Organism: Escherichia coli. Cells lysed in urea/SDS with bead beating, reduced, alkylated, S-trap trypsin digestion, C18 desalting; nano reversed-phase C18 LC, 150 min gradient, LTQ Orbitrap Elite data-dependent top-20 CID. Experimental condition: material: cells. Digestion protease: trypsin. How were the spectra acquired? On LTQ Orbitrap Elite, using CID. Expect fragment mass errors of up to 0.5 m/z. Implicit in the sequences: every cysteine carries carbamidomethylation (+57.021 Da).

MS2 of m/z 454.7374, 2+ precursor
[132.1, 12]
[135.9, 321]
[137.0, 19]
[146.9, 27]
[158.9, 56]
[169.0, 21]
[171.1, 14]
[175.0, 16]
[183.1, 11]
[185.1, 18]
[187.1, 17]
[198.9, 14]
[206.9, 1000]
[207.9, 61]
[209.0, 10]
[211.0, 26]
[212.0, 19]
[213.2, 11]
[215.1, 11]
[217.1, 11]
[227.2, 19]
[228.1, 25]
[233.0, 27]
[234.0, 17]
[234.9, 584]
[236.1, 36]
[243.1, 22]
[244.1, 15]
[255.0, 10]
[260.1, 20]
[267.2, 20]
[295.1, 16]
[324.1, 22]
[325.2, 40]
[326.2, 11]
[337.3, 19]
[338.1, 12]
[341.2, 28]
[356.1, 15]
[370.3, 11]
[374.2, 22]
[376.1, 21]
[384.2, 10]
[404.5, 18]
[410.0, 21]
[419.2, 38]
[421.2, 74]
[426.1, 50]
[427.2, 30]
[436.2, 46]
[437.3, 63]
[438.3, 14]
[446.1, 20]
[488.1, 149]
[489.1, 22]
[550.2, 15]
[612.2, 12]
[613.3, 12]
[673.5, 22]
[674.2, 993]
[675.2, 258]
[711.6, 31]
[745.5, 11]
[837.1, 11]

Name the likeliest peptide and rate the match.
- AYWNNLK (0.99)

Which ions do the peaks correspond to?
206.9 -> a2, 674.2 -> y5, 234.9 -> b2, 135.9 -> immonium Y, 675.2 -> y5 iso1, 488.1 -> y4, 421.2 -> b3, 158.9 -> immonium W, 419.2 -> y6(2+), 146.9 -> y1, 489.1 -> y4 iso1, 374.2 -> y3, 243.1 -> y2-NH3, 260.1 -> y2

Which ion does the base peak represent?
m/z 206.9 is identified as a2, representing the first 2 residues (AY), charge 1+, minus CO.